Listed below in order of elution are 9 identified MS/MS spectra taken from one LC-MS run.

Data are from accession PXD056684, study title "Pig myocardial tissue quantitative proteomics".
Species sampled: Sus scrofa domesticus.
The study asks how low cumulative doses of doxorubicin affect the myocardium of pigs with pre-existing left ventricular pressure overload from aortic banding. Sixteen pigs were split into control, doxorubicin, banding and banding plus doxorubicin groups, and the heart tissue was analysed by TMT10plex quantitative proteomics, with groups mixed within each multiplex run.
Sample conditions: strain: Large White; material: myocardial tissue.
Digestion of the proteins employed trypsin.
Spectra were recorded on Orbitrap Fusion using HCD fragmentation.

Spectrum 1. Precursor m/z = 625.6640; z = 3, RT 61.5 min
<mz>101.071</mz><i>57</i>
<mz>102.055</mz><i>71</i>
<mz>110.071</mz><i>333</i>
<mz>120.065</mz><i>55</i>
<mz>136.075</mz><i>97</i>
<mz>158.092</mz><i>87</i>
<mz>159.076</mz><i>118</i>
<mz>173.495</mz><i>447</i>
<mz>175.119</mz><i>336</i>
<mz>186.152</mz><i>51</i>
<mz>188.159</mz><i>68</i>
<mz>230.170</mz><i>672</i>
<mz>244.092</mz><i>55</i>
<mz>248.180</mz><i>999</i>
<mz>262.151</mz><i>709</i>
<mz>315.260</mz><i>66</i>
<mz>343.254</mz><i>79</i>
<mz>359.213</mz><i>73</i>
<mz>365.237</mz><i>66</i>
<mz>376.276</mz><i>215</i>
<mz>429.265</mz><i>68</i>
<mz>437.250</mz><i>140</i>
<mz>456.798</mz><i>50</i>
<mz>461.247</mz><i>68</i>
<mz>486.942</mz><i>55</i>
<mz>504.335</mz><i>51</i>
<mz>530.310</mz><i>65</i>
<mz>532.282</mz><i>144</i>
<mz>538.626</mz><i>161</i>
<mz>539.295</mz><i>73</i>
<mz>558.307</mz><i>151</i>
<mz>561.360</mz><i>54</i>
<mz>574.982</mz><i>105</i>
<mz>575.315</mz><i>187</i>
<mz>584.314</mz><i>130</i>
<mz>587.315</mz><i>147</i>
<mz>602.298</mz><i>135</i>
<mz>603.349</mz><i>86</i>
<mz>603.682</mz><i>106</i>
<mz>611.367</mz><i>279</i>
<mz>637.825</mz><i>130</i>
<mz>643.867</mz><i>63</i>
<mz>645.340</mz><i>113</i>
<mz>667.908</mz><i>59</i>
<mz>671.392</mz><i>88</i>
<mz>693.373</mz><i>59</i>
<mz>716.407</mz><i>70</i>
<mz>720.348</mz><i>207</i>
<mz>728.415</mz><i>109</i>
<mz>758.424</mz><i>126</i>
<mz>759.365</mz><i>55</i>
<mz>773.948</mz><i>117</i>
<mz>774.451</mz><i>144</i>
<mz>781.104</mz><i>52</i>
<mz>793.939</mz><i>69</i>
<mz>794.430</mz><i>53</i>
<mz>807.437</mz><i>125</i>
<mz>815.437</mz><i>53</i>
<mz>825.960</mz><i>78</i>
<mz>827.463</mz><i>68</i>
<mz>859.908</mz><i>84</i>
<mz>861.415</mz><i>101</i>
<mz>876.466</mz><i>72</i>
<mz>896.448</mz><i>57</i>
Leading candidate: [TMT6plex]-AQELGSTQDALASAQR, probability 90%
Explained intensity: 23%
Source protein: Nuclear mitotic apparatus protein 1 (NUMA1, A0A0B8RSH5)
Measured neutral mass: 1873.970 Da
Residues whose order the peaks leave open: A1-Q2, T7-D9, A10-L11, S13-Q15
Ion assignments: {"101.071": "Q immonium", "102.055": "E immonium", "158.092": "y1-NH3", "175.119": "y1", "230.170": "tag ion", "429.265": "b2", "461.247": "y4", "530.310": "a3", "532.282": "y5", "558.307": "b3", "671.392": "b4", "716.407": "y7", "728.415": "b5", "815.437": "b6"}

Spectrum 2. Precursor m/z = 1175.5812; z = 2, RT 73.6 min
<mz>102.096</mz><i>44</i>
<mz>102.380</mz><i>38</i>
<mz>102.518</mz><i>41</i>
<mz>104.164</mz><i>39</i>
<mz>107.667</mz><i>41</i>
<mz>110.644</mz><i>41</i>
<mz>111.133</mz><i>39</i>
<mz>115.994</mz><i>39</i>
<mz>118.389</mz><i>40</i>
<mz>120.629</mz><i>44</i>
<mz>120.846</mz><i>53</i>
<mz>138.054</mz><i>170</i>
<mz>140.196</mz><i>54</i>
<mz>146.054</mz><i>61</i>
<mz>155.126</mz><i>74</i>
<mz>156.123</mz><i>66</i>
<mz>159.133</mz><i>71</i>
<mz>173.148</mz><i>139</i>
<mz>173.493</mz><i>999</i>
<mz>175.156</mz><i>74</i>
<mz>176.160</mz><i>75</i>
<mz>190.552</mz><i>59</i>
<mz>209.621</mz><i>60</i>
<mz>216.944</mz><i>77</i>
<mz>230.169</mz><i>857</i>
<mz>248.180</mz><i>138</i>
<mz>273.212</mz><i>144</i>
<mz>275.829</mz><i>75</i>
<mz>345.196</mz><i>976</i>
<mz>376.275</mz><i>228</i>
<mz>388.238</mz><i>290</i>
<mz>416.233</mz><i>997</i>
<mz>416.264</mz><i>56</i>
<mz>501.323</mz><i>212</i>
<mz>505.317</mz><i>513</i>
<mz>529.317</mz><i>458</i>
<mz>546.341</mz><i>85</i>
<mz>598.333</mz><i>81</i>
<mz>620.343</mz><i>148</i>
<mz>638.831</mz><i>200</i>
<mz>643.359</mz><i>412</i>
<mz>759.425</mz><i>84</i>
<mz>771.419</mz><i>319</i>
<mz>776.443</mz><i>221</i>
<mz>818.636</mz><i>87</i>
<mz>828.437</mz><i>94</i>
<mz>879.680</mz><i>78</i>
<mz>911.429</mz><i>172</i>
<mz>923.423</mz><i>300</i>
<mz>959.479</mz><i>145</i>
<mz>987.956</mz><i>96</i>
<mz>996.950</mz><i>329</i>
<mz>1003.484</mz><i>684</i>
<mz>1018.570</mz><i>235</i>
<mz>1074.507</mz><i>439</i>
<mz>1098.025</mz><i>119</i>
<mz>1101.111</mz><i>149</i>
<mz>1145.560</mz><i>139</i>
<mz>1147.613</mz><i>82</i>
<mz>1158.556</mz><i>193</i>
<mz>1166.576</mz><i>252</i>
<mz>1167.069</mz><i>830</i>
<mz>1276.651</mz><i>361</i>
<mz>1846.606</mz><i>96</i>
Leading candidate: [TMT6plex]-DAINQGMDEELERDEK[TMT6plex], probability 99%
Explained intensity: 69%
Source protein: Pyruvate dehydrogenase E1 component subunit beta (PDHB, A0A8D1B2N4)
Measured neutral mass: 2349.148 Da
Residues whose order the peaks leave open: L11-E12
Ion assignments: {"230.169": "tag ion", "345.196": "b1", "376.275": "y1", "388.238": "a2", "416.233": "b2", "501.323": "a3", "505.317": "y2", "529.317": "b3", "620.343": "y3", "638.831": "y8++", "643.359": "b4", "759.425": "y4-NH3", "771.419": "b5", "776.443": "y4", "828.437": "b6", "911.429": "y13++", "923.423": "b14++", "959.479": "b7", "1003.484": "y15++", "1018.570": "y6", "1074.507": "b8", "1147.613": "y7", "1166.576": "prec-H2O++", "1167.069": "prec-NH3++", "1276.651": "y8"}

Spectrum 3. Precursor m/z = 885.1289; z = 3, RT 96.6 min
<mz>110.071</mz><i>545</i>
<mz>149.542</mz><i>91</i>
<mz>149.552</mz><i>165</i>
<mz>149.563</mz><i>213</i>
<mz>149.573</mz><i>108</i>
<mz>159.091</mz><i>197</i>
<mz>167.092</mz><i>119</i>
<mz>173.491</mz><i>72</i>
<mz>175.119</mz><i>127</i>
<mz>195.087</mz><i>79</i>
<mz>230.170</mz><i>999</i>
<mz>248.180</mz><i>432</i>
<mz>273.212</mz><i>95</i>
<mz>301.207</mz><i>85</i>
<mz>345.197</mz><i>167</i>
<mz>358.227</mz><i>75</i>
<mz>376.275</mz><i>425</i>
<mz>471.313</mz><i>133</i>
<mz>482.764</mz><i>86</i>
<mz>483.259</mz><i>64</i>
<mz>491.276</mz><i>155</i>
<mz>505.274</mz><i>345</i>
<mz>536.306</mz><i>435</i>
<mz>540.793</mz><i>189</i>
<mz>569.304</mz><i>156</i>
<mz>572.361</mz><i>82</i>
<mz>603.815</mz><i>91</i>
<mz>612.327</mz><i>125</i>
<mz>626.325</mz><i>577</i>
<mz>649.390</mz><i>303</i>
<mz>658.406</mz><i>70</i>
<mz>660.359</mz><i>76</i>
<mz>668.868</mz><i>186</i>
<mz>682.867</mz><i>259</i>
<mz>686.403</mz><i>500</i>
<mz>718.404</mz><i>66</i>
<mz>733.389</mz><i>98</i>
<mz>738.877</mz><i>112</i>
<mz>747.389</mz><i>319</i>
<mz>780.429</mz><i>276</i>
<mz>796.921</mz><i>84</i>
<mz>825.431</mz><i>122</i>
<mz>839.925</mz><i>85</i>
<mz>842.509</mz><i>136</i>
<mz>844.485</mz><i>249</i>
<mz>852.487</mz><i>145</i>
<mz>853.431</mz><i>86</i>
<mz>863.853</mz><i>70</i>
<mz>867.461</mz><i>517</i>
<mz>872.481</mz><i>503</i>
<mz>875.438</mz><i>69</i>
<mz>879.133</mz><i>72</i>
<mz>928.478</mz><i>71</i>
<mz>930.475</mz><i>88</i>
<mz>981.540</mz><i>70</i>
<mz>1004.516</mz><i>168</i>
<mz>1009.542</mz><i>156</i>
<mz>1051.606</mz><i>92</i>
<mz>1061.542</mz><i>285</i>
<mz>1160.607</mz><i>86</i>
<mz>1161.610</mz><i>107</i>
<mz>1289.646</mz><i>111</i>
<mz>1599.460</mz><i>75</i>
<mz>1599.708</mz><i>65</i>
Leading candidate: [TMT6plex]-AGLTNWHAGNIEVGHSMIC[Carbamidomethyl]K[TMT6plex], probability 99%
Explained intensity: 73%
Measured neutral mass: 2652.365 Da
Residues whose order the peaks leave open: none
Ion assignments: {"110.071": "H immonium", "159.091": "W immonium", "167.092": "int(GH-CO)", "195.087": "int(GH)", "230.170": "tag ion", "273.212": "a1", "301.207": "b1", "358.227": "b2", "376.275": "y1", "471.313": "b3", "505.274": "b7++", "536.306": "y2", "540.793": "b8++", "569.304": "b9++", "572.361": "b4", "626.325": "b10++", "649.390": "y3", "658.406": "a5", "682.867": "b11++", "686.403": "b5", "738.877": "b12-NH3++", "747.389": "b12++", "780.429": "y4", "796.921": "b13++", "825.431": "b14++", "844.485": "a6", "867.461": "y5", "872.481": "b6", "879.133": "prec-H2O+++", "928.478": "b16-H2O++", "981.540": "a7", "1004.516": "y6", "1009.542": "b7", "1061.542": "y7", "1160.607": "y8", "1161.610": "y8 isotope", "1289.646": "y9"}

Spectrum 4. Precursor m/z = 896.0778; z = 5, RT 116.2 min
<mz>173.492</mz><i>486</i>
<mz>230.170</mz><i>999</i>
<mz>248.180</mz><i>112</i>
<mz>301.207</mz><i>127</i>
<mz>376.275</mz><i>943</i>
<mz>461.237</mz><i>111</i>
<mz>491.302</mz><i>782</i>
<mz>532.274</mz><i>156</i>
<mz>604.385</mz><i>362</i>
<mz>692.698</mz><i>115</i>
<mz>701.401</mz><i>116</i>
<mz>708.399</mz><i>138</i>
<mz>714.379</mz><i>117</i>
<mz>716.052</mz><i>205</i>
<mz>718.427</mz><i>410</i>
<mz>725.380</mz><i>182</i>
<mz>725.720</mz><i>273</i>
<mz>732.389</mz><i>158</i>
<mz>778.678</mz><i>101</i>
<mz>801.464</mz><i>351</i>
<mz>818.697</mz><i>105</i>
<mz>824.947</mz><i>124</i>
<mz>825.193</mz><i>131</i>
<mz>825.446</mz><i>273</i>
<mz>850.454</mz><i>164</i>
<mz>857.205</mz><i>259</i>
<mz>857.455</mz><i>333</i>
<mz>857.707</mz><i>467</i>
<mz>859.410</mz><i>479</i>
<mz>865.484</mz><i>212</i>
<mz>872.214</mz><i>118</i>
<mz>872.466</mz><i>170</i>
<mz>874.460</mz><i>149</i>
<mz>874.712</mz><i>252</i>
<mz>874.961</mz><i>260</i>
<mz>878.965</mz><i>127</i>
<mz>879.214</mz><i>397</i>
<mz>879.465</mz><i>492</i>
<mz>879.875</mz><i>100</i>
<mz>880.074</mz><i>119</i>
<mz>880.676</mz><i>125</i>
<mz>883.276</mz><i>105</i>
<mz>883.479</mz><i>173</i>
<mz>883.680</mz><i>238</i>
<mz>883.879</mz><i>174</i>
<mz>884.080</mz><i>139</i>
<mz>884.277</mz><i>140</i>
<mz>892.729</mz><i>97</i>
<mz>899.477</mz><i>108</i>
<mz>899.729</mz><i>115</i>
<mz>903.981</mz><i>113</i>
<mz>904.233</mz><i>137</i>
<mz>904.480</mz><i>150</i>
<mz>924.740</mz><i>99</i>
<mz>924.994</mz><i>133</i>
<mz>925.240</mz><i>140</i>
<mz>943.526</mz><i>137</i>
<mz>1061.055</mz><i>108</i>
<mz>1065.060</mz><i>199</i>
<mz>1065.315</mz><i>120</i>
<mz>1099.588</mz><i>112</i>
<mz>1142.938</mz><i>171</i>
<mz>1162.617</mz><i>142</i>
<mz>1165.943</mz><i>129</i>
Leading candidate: [TMT6plex]-AC[Carbamidomethyl]ALSIAESC[Carbamidomethyl]RPGDK[TMT6plex]VPSIK[TMT6plex]PNAGEESVM[Oxidation]NLDK[TMT6plex], probability 90%
Explained intensity: 46%
Measured neutral mass: 4475.353 Da
Residues whose order the peaks leave open: L4-S5, I6-D14, K15-V16, P17-K20, P21-E25, E26-M29
Ion assignments: {"230.170": "tag ion", "301.207": "b1", "376.275": "y1", "461.237": "b2", "491.302": "y2", "532.274": "b3", "604.385": "y3", "701.401": "y4-NH3", "714.379": "b5-H2O", "718.427": "y4", "725.380": "b16+++", "725.720": "b16+++ isotope", "732.389": "b5", "801.464": "y5-CH4SO", "859.410": "b14++", "883.276": "prec-CH4SO^5", "883.479": "prec-CH4SO^5 isotope", "883.680": "prec-CH4SO^5 2nd isotope", "883.879": "prec-CH4SO^5 3rd isotope", "943.526": "b20+++", "1099.588": "b25+++"}

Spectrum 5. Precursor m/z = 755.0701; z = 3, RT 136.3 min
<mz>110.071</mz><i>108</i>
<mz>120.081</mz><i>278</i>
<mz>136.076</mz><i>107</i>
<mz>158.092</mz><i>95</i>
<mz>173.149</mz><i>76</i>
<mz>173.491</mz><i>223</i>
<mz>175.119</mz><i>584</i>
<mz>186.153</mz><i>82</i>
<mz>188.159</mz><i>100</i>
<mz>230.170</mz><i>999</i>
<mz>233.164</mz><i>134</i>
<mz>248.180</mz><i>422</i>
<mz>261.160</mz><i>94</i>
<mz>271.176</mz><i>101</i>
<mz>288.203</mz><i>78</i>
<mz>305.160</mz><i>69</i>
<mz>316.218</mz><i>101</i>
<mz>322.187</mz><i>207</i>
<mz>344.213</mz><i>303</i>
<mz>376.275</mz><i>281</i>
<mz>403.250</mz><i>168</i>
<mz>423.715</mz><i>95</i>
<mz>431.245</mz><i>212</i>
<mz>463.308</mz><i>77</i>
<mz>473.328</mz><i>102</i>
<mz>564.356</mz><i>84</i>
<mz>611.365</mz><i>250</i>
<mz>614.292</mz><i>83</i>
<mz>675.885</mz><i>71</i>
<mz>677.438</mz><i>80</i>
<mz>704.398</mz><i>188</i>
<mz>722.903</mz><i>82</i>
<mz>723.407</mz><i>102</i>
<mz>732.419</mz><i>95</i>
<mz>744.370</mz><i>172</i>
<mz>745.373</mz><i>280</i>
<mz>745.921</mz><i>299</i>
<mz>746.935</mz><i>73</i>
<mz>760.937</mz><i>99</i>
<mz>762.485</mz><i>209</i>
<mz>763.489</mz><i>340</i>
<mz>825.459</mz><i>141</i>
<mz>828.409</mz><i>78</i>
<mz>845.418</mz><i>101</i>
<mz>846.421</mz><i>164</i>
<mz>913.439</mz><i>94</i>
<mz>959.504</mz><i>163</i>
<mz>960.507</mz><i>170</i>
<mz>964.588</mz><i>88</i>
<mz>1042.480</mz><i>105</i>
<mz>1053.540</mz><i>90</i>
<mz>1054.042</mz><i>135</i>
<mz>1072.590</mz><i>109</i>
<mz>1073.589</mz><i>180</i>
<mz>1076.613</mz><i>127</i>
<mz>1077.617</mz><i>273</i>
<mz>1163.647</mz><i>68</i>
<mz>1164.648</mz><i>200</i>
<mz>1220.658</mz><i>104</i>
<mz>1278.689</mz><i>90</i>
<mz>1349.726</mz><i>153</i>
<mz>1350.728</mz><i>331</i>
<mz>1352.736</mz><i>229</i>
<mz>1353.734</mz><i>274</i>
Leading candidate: [TMT6plex]-FK[TMT6plex]TTGLDEGIEYEFR, probability 99%
Explained intensity: 30%
Measured neutral mass: 2262.188 Da
Residues whose order the peaks leave open: F1-D7, Y12-E13
Ion assignments: {"120.081": "F immonium", "136.076": "Y immonium", "158.092": "y1-NH3", "175.119": "y1", "230.170": "tag ion", "305.160": "y2-NH3", "322.187": "y2", "611.365": "b7++", "614.292": "y4", "675.885": "b8++", "704.398": "b9++", "760.937": "b10++", "825.459": "b11++", "913.439": "y7", "1042.480": "y8"}

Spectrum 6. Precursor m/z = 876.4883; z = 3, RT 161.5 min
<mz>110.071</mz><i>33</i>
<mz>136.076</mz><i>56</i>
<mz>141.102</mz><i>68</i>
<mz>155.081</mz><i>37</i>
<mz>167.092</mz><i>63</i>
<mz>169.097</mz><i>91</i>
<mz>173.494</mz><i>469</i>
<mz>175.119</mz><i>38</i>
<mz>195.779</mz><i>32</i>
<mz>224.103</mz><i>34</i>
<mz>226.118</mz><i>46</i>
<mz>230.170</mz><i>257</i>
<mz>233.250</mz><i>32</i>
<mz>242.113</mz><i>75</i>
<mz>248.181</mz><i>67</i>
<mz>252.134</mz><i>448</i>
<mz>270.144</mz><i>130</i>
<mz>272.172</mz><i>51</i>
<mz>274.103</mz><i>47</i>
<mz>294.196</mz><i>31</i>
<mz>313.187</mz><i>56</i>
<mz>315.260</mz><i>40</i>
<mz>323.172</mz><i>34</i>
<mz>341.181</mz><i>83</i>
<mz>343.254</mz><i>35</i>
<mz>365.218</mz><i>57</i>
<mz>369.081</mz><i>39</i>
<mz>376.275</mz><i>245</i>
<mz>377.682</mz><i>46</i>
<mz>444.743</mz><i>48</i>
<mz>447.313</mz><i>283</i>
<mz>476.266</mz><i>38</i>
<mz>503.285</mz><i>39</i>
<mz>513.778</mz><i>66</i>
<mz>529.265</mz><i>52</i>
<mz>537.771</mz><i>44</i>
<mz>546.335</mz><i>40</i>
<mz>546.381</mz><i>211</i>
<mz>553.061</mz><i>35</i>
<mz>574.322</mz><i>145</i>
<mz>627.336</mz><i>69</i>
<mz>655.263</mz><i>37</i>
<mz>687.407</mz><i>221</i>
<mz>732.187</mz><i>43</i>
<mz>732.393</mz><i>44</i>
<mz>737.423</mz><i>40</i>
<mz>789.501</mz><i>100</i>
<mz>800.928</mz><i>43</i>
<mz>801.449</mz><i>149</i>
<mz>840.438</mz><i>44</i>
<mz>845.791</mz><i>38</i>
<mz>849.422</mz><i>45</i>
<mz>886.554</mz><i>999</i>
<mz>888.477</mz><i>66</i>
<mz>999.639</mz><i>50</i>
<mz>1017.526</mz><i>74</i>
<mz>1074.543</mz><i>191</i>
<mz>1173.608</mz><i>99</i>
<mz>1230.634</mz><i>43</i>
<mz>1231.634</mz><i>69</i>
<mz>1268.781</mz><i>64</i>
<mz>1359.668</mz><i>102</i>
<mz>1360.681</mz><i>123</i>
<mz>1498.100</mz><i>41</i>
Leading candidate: [TMT6plex]-IC[Carbamidomethyl]AINSEGVGEPATIPGSVVAK[TMT6plex], probability 99%
Explained intensity: 70%
Measured neutral mass: 2626.443 Da
Residues whose order the peaks leave open: P12-T14, G17-V19
Ion assignments: {"141.102": "int(PA-CO)", "155.081": "int(PG)", "169.097": "int(PA)", "224.103": "int(PGS-H2O)", "230.170": "tag ion", "242.113": "int(PGS)", "252.134": "int(PAT-H2O)", "270.144": "int(PAT)", "274.103": "int(SEG)", "315.260": "a1", "341.181": "int(PGSV)", "343.254": "b1", "376.275": "y1", "447.313": "y2", "503.285": "b2", "546.381": "y3", "574.322": "b3", "687.407": "b4", "789.501": "y6", "801.449": "b5", "886.554": "y7", "888.477": "b6", "999.639": "y8", "1017.526": "b7", "1074.543": "b8", "1173.608": "b9", "1230.634": "b10", "1268.781": "y11", "1359.668": "b11", "1360.681": "b11 isotope"}

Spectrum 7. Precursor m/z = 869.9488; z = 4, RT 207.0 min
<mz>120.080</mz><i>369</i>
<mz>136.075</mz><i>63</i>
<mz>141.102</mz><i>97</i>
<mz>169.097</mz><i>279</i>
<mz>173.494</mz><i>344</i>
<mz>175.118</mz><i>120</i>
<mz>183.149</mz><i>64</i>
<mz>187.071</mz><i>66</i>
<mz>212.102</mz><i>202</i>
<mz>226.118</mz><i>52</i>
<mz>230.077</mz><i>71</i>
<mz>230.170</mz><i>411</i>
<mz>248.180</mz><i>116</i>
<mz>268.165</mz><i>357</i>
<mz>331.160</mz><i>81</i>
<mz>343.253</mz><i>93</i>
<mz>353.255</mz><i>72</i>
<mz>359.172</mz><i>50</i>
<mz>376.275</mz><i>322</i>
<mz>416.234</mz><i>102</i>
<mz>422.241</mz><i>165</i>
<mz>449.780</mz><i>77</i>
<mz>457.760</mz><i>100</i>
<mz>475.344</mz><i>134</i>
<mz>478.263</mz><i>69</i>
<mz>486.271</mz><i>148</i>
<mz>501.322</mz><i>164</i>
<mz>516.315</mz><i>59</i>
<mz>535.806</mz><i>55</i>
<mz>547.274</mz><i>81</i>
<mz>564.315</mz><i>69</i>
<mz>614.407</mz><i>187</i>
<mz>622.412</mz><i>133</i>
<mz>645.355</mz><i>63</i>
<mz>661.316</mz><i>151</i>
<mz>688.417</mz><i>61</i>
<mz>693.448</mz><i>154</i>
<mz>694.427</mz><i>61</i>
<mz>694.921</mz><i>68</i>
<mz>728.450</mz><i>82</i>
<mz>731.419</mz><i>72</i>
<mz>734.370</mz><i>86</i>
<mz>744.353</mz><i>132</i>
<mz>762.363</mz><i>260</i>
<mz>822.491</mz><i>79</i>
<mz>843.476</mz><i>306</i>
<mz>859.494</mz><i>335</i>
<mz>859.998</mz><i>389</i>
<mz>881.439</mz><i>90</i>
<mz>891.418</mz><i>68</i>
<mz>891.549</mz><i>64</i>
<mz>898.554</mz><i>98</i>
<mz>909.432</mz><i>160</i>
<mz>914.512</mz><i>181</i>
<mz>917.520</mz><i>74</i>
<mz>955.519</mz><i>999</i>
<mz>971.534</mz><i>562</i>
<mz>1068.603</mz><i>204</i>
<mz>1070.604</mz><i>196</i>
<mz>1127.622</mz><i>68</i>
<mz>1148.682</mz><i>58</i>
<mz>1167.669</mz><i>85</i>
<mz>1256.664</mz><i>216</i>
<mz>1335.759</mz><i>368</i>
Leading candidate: [TMT6plex]-ADMNTFPNFTFEDPK[TMT6plex]FEAVEK[TMT6plex]PQS, probability 90%
Explained intensity: 26%
Source protein: ATP synthase peripheral stalk subunit F6, mitochondrial (ATP5PF, P13618)
Measured neutral mass: 3475.766 Da
Residues whose order the peaks leave open: A1-D2, P7-D13, P14-E20, P22-S24
Ion assignments: {"120.080": "F immonium", "230.170": "tag ion", "331.160": "y3", "416.234": "b2", "547.274": "b3", "661.316": "b4", "688.417": "y4", "734.370": "a5", "744.353": "b5-H2O", "762.363": "b5", "859.494": "y11++", "859.998": "y11++ isotope", "881.439": "a6", "891.418": "b6-H2O", "909.432": "b6"}

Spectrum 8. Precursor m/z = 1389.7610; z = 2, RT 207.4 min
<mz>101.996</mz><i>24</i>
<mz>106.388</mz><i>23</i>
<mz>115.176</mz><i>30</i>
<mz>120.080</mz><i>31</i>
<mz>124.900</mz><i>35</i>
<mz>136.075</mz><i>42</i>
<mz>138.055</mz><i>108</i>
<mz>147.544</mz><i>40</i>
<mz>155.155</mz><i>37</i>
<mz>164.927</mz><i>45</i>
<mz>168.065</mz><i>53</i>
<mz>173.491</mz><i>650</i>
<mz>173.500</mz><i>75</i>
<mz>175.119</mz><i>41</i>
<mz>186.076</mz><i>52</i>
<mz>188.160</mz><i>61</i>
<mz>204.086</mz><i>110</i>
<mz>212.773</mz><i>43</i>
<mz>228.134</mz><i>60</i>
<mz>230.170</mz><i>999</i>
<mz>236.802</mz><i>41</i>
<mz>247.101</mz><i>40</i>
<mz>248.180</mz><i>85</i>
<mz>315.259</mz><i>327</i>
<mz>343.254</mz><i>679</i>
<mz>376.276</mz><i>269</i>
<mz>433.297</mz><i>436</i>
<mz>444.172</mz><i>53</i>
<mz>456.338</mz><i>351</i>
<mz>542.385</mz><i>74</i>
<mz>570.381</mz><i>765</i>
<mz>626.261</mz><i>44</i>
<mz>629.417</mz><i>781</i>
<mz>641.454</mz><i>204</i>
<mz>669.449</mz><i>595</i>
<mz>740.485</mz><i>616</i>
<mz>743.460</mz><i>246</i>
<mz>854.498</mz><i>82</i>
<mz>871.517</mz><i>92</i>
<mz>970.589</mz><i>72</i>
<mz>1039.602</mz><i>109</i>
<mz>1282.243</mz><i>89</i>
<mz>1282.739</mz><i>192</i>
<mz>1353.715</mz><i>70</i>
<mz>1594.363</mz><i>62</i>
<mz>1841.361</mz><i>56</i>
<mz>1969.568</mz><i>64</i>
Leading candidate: [TMT6plex]-IINVAPSDSGVYSFEVQNPVGK[TMT6plex], probability 99%
Explained intensity: 76%
Source protein: Titin (A0A480SN35)
Measured neutral mass: 2777.507 Da
Residues whose order the peaks leave open: P6-D8, S9-E15, P19-V20
Ion assignments: {"120.080": "F immonium", "136.075": "Y immonium", "228.134": "int(IN)", "230.170": "tag ion", "315.259": "a1", "343.254": "b1", "376.276": "y1", "433.297": "y2", "444.172": "int(PSDSG)", "456.338": "b2", "542.385": "a3", "570.381": "b3", "629.417": "y4", "641.454": "a4", "669.449": "b4", "740.485": "b5", "743.460": "y5", "854.498": "y6-NH3", "871.517": "y6", "970.589": "y7", "1039.602": "b8"}

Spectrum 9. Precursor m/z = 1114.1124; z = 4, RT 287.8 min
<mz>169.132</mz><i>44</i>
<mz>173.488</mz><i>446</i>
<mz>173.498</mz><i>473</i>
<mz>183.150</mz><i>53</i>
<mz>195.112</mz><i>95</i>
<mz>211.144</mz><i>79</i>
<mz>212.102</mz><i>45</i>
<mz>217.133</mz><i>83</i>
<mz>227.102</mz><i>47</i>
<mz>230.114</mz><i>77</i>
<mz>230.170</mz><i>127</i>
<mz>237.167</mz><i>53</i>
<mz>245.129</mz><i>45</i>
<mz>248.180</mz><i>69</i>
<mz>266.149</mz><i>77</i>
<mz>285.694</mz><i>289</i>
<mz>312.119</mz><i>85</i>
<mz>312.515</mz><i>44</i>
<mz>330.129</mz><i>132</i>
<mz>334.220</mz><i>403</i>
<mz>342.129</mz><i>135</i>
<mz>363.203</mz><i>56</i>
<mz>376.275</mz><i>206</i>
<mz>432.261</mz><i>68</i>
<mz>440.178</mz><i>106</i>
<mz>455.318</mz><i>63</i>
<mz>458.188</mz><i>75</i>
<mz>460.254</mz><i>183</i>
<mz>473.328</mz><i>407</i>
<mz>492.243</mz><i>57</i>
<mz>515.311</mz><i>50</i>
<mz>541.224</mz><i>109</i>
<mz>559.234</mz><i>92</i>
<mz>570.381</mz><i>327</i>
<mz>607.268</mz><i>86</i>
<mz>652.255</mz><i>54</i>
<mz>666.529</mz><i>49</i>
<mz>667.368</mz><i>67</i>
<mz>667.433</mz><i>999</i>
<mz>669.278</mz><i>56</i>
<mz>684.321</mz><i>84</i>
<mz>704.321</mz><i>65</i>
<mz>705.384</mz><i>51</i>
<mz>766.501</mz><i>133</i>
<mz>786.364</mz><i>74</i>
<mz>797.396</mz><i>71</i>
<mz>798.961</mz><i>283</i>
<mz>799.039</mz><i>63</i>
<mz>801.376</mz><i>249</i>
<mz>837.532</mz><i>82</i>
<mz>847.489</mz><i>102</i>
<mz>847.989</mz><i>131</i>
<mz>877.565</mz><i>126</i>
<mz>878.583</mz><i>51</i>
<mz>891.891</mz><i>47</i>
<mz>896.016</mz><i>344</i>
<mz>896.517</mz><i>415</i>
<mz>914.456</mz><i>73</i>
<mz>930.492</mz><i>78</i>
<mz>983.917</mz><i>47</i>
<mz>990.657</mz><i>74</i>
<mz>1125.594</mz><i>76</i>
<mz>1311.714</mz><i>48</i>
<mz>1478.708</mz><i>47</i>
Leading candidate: [Acetyl]-ADTQTQVAPK[TMT6plex]PTIPVATAEDLPFPPPPAPEDLPLPPPK[TMT6plex], probability 90%
Explained intensity: 72%
Measured neutral mass: 4452.420 Da
Residues whose order the peaks leave open: A1-T3, Q6-V7, A8-K10, P11-F23, P26-D31, P33-L34
Ion assignments: {"183.150": "int(IP-CO)", "195.112": "int(PP)", "211.144": "int(IP)", "212.102": "int(TQ-H2O)", "217.133": "int(PF-CO)", "227.102": "int(PE)", "230.114": "int(TQ)", "230.170": "tag ion", "237.167": "y2++", "245.129": "int(PF)", "266.149": "int(PPA)", "285.694": "y3++", "312.119": "b3-H2O", "330.129": "b3", "334.220": "y4++", "342.129": "int(PED)", "363.203": "int(PPPA)", "376.275": "y1", "440.178": "b4-H2O", "455.318": "y2-H2O", "458.188": "b4", "460.254": "int(PPPPA)", "473.328": "y2", "492.243": "int(PPAPE)", "541.224": "b5-H2O", "559.234": "b5", "570.381": "y3", "607.268": "int(PPAPED)", "667.433": "y4", "669.278": "b6-H2O", "766.501": "int(PK[TMT6plex]PTI)", "786.364": "b7", "798.961": "y13++", "847.489": "y14++", "847.989": "y14++ isotope", "877.565": "y6", "896.016": "y15++", "896.517": "y15++ isotope", "990.657": "y7", "1311.714": "b10"}